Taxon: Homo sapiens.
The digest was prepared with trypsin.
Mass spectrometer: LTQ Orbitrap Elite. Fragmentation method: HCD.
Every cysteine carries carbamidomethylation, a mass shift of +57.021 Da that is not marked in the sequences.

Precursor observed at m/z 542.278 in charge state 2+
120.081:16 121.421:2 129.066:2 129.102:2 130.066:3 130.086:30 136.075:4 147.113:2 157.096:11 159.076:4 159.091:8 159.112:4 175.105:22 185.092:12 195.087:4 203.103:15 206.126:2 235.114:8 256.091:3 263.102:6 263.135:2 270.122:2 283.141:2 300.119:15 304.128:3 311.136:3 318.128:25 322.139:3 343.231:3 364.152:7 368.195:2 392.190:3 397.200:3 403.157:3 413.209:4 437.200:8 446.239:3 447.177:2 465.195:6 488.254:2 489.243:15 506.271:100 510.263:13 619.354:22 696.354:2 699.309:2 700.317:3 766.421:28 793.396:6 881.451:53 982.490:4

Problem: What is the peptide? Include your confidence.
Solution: TTDFIPSFR
Conf.: 0.99

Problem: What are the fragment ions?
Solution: 506.271 (y4), 881.451 (y7), 766.421 (y6), 318.128 (b3), 619.354 (y5), 175.105 (a2), 120.081 (immonium F), 300.119 (b3-H2O), 203.103 (b2), 489.243 (y4-NH3), 185.092 (b2-H2O), 437.200 (a4), 364.152 (int(TDF)), 263.102 (int(DF)), 465.195 (b4), 982.490 (y8), 392.190 (y3-NH3), 488.254 (y4-H2O)

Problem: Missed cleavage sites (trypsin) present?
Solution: Missed cleavages: none.

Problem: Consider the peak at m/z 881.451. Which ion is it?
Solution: m/z 881.451 = y7; the last 7 residues (DFIPSFR), charge 1+.

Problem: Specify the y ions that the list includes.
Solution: y4, y5, y6, y7 and y8.